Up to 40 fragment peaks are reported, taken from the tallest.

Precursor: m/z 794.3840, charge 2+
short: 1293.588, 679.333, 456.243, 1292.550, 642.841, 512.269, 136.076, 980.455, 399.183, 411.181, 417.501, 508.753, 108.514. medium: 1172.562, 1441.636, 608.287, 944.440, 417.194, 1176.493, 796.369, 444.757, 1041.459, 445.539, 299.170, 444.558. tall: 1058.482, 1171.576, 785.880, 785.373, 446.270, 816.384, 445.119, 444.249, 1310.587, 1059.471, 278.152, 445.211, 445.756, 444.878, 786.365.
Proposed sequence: ESSLLNQHAC[+57.0215]AVMK, 0.99
Calculated mass: 1586.7545 Da
Error: -0.7 ppm
Bond coverage: 9 of 13
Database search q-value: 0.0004
Protein's organism: Homo sapiens
Precursor neutral mass: 1586.753 Da
Order not shown by the fragments: E1-S3, C10-V12
Annotation: y2 278.152; b4-H2O 399.183; b4 417.194; b5-H2O 512.269; y5 608.287; y11(2+) 642.841; y6 679.333; p-H2O(2+) 785.373; p-NH3(2+) 785.880; y7 816.384; y8 944.440; y9-NH3 1041.459; y9 1058.482; y10 1171.576; b12-NH3 1293.588; b13 1441.636

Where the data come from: The material is from Homo sapiens. Recorded for this sample: material: tracheal aspirate; clinical group: intubated premature infant with lung injury. Proteolysis was carried out with trypsin. Instrument: Q Exactive (fragmentation by HCD).